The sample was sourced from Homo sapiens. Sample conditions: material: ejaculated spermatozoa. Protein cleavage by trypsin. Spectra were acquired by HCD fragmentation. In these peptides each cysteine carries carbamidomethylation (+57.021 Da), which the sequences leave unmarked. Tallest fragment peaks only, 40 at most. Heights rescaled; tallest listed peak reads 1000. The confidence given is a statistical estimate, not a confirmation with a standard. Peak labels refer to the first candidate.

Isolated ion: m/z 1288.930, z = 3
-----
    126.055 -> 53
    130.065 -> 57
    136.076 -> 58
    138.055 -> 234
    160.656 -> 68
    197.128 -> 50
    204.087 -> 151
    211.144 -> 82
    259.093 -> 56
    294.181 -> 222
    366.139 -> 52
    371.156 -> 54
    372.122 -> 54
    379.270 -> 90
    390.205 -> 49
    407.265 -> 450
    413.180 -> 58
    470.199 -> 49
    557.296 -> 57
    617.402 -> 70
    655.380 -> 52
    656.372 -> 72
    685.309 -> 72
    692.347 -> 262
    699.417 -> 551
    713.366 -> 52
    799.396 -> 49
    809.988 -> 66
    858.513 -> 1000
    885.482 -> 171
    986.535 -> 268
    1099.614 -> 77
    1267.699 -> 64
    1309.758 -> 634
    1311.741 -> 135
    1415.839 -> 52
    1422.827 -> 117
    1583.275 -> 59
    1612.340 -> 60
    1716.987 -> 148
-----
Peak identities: 390.205 y3 +QSR, 699.417 y6 +PVL, 885.482 y7 +W, 986.535 y8 +T, 1099.614 y9 +L, 1309.758 y11 +PI, 655.380 y11++, 1422.827 y12 +L, 809.988 y14++ +PV, 858.513 y15++ +P, 197.128 int(PV), 211.144 int(LP), 294.181 int(PPV), 407.265 int(PPVL), 413.180 int(PWE), 470.199 int(EGPW), 617.402 int(PPVLPI)
Putative IDs:
- DN[Deamidated]MEEDNVEESEEEGPWEPPVLPILTWPVLQSR [45%]
- DNMEEDN[Deamidated]VEESEEEGPWEPPVLPILTWPVLQSR [40%]
From protein: Protein deacetylase HDAC6 (HDAC6, Q9UBN7) | Taxon: Homo sapiens | Neutral mass: 3863.768 Da